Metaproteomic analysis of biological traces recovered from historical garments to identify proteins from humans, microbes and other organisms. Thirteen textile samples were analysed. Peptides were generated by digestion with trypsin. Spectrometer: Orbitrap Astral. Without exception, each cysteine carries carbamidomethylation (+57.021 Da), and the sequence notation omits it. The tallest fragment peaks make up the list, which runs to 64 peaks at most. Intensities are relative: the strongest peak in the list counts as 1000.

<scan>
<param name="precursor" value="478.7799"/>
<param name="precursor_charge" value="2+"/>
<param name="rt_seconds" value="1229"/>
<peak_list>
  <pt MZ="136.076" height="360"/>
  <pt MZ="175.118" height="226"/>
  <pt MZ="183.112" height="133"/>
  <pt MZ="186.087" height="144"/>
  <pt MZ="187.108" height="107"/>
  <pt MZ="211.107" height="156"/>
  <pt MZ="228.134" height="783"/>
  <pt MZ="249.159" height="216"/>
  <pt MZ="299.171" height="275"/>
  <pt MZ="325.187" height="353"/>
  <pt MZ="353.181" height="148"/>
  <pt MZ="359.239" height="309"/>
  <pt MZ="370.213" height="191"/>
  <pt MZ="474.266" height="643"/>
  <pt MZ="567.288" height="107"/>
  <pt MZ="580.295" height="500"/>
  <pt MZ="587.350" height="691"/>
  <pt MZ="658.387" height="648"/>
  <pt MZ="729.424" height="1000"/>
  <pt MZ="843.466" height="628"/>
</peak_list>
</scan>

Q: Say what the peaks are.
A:
y1+ +R 175.118
y3+ +AI 359.239
y4+ +D 474.266
y5+ +I 587.350
y6+ +A 658.387
y7+ +A 729.424
y8+ +N 843.466
b2+ +IN 228.134
b3+ +A 299.171
b2-NH3+ 211.107
b4-NH3+ 353.181
internal NA 186.087

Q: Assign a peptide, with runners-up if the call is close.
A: INAAIDAIR (fairly high, 95%) or LNAAIDAIR (very low, 5%)
Leucine and isoleucine cannot be told apart here.

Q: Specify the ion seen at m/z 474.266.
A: Peak at m/z 474.266, assigned y4+: the last 4 residues (DAIR), charge 1+.

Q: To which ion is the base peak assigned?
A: It is y7+ at m/z 729.424: the last 7 residues (AAIDAIR), charge 1+.

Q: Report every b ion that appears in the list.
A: b2 and b3.